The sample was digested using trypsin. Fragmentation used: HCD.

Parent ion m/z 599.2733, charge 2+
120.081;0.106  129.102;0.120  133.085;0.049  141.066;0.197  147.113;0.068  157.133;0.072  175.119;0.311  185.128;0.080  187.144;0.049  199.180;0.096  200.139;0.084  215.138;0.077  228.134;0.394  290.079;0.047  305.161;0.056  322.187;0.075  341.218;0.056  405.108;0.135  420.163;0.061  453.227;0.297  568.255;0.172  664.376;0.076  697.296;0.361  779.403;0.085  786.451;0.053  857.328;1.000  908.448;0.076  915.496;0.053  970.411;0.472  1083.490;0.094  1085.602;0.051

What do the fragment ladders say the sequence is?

Precursor m/z 599.2733 at 2+ works out to 1196.532 Da neutral mass.

Reading the y ions from the C-terminus, with water plus a proton (19.018) as the start:
y1 175.119: +156.101 = R
y2 322.187: +147.068 = F
y3 453.227: +131.040 = M
y4 568.255: +115.028 = D
y5 697.296: +129.041 = E
y6 857.328: +160.032 = C(+57.02)
y7 970.411: +113.083 = L/I
y8 1083.490: +113.079 = L/I
From: last y ion; to: whole peptide (MH+); difference: 114.05 = a mass that would fit N, or G + G

b series, read from the N-terminus, beginning at a proton (1.007):
b2 228.134: +227.127 = a gap that could be A + R, or L/I + N, or Q + V
b3 341.218: +113.084 = L/I

That gives <114.05>LLC(cam)EDMFR; these steps do not settle the rest. I and L are not distinguished.

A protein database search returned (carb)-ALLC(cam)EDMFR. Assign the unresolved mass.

Gap 114.05 -> (carb)-A (114.043)
Peptide mass: 1196.532 Da (calculated).

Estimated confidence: 0.99
Fragment ions: [(120.081, "immonium F"), (175.119, "y1"), (200.139, "a2"), (228.134, "b2"), (290.079, "int C(cam)E"), (305.161, "y2-17"), (322.187, "y2"), (341.218, "b3"), (405.108, "int C(cam)ED"), (420.163, "y6-18^2"), (453.227, "y3"), (568.255, "y4"), (697.296, "y5"), (857.328, "y6"), (970.411, "y7"), (1083.490, "y8")]